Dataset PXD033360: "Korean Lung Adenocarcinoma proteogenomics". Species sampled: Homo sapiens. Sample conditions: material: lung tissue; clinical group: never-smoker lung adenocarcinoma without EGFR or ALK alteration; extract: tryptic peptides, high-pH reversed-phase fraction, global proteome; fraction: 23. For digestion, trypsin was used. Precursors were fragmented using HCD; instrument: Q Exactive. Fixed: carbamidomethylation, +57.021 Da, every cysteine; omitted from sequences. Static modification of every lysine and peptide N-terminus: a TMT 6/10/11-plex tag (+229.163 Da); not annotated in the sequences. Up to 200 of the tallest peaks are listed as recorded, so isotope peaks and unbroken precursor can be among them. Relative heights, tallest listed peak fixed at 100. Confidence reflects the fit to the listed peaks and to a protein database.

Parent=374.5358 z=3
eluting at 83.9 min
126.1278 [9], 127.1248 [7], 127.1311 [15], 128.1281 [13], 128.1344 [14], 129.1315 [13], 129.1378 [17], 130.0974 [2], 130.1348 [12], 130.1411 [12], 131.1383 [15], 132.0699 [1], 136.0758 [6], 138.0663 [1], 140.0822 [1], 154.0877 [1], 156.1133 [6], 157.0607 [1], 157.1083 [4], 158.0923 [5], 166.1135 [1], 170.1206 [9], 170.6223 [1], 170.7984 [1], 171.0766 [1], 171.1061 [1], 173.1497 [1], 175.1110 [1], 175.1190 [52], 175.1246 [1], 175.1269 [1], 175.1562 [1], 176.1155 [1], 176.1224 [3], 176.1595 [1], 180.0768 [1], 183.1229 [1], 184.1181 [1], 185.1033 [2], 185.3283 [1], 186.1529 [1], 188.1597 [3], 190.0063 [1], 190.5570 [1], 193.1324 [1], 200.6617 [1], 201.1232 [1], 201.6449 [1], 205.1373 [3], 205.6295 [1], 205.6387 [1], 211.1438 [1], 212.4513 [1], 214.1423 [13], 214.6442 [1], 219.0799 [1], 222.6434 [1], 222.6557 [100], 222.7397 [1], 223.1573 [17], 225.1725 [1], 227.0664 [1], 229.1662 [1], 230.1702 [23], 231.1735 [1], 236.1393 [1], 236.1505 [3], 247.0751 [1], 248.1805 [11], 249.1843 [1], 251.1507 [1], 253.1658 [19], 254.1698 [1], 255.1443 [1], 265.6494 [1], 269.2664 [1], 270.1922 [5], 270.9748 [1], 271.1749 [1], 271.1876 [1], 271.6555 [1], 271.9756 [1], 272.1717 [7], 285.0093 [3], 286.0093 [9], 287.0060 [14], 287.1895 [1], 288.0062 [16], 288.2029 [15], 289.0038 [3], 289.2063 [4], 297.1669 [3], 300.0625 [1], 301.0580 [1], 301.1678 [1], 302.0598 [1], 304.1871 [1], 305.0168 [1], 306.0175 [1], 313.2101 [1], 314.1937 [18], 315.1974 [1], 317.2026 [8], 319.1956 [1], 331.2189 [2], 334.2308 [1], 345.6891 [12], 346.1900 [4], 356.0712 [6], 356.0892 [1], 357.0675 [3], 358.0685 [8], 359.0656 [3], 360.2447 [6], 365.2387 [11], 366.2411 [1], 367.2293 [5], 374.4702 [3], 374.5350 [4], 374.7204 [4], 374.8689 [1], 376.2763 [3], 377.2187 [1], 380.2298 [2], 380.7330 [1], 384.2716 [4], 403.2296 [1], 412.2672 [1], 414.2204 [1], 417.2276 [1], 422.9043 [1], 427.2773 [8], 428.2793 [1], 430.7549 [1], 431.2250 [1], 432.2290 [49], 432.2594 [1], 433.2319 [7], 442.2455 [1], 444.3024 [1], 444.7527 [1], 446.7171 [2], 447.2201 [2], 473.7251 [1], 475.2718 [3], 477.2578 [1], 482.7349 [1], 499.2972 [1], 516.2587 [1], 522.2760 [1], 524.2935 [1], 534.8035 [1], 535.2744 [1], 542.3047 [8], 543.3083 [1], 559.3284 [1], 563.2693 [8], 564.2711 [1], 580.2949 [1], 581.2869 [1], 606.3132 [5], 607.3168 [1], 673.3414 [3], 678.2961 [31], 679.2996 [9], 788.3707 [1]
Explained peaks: y(1) (175.12), y(2) (331.22), y(2)^2 (166.11), y(3) (444.30), y(3)^2 (222.66), y(4) (559.33), y(5)^2 (345.69), b(1) (317.20), b(2) (432.23), b(3) (563.27), b(4) (678.30), y(1)-18 (157.11), y(1)-17 (158.09), y(2)-18 (313.21), y(2)-17 (314.19), y(3)-17 (427.28), y(3)-17^2 (214.14), y(4)-17 (542.30), y(4)-17^2 (271.66), y(5)-17 (673.34), y(6)-17 (788.37), b(2)-18 (414.22), a(3) (535.27), precursor^3 (374.54), int. DM-28 (219.08), int. DM (247.08), int. LR (270.19), int. MDLR (516.26), whole tag (230.17), tag reporter (126.13), tag reporter (127.12), tag reporter (127.13), tag reporter (128.13), tag reporter (128.13), tag reporter (129.13), tag reporter (129.14), tag reporter (130.13), tag reporter (130.14), tag reporter (131.14), y(3)-17^2 isotope (214.64), y(3)^2 isotope (223.16), whole tag isotope (231.17), y(2)-17 isotope (315.20), y(5)^2 isotope (346.19), precursor^3 isotope (374.87), y(3)-17 isotope (428.28), b(2) isotope (433.23), y(4)-17 isotope (543.31), b(3) isotope (564.27), b(4) isotope (679.30)
Leading candidate: SDMDLRR
Estimated confidence: very high
Alternative assignments: none in contention
Formula: C42[13C]4H81N14[15N]O15S | Monoisotopic mass: 1120.5862 Da | Intensity explained: 66% | Backbone bonds with an ion: 6 of 6